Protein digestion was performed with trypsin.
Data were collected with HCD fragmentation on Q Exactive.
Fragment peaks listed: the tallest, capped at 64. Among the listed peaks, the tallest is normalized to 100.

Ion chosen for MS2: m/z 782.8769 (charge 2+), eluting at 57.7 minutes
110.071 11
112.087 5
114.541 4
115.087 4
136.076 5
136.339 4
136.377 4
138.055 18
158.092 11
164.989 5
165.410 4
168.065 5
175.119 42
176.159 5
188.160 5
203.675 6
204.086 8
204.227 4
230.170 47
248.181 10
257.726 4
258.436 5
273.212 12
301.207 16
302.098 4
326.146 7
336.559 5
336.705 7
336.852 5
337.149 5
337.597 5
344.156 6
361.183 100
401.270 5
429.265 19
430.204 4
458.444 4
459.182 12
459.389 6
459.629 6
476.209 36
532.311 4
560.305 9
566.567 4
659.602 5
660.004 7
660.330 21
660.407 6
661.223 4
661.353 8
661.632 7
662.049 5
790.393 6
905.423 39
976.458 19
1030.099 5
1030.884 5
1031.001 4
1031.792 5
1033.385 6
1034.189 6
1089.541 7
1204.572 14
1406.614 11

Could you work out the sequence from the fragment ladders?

The precursor sits at m/z 782.8769 with charge 2+, so the neutral mass is 1563.739 Da.

y series, read from the C-terminus, beginning at water plus a proton (19.018):
y1 175.119: +156.101 = R
y? 361.183: +186.064 = a gap that could be W, or A + D, or E + G
y? 476.209: +115.026 = D
y? 660.330: +184.121 = a gap that could be A + L/I
Taking the last y ion from MH+ leaves 904.42 = residues left unassigned

The b ions, taken from the N-terminus, build up from a proton (1.007):
b1 301.207: +300.200 = A with the terminal +229.16
b2 429.265: +128.058 = Q
b3 560.305: +131.040 = M
b4 661.353: +101.048 = T
b5 790.393: +129.040 = E
b6 905.423: +115.030 = D
b7 976.458: +71.035 = A
b8 1089.541: +113.083 = L/I
b9 1204.572: +115.031 = D
Delta mass, final b ion to full peptide (MH+ minus water): 342.16 = a gap that could be R + W

Result: (tmt)-AQMTEDALD(186.064 Da)R, incomplete where a mass is shown. Mass does not tell L from I, so L stands for either.

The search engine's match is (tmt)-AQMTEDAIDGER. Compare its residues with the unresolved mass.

GE weighs 186.064, for the gap of 186.064.
Total: 1563.740 Da calculated, 1563.739 Da from the precursor.

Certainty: 0.99
Peak annotations:
175.119 y1
361.183 y3
476.209 y4
660.330 y6
301.207 b1
429.265 b2
560.305 b3
661.353 b4
790.393 b5
905.423 b6
976.458 b7
1089.541 b8
1204.572 b9
158.092 y1-NH3
344.156 y3-NH3
459.182 y4-NH3
273.212 a1
401.270 a2
532.311 a3
302.098 internal-DGE
112.087 R-NH3 immonium
230.170 cleaved tag